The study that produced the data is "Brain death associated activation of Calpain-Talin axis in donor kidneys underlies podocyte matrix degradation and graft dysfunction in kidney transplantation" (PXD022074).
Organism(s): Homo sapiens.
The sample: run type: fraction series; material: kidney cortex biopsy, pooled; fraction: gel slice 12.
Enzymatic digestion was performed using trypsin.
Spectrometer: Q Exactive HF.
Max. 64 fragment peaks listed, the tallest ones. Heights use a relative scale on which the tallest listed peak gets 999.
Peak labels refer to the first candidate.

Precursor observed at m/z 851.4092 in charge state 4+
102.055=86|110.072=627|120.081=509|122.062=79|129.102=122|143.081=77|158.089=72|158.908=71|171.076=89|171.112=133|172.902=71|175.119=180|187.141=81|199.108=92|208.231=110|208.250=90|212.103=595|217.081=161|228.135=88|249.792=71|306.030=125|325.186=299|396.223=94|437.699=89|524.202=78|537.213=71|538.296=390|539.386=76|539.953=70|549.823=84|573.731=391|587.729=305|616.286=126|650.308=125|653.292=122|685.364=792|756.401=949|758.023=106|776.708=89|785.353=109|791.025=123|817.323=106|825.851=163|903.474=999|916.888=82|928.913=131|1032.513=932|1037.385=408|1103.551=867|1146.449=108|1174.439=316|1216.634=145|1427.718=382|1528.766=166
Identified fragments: 175.119 [y1] | 538.296 [y4] | 685.364 [y5] | 756.401 [y6] | 903.474 [y7] | 1032.513 [y8] | 1103.551 [y9] | 1216.634 [y10] | 1427.718 [y12] | 1528.766 [y13] | 217.081 [b2] | 1037.385 [b9] | 1174.439 [b10] | 587.729 [b10++] | 817.323 [b14++] | 791.025 [b21+++] | 158.089 [y1-NH3] | 524.202 [b5-H2O] | 928.913 [b16-H2O++] | 1146.449 [a10] | 171.112 [PT-CO internal] | 199.108 [PT internal] | 212.103 [PN internal] | 228.135 [NL internal] | 325.186 [PNL internal] | 396.223 [PNLA internal] | 102.055 [immonium E] | 110.072 [immonium H] | 120.081 [immonium F]
Potential peptides: {"TDTSHHDQDHPTFNKITPNLAEFAFSLYR": "99%"}
Modifications: none
Error: +0.3 ppm
Explained intensity: 79%
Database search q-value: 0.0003
Organism: Homo sapiens
Measured neutral mass: 3401.608 Da
Order not shown by the fragments: T1-D2, T3-D9, P11-N14, K15-I16, P18-N19, S26-Y28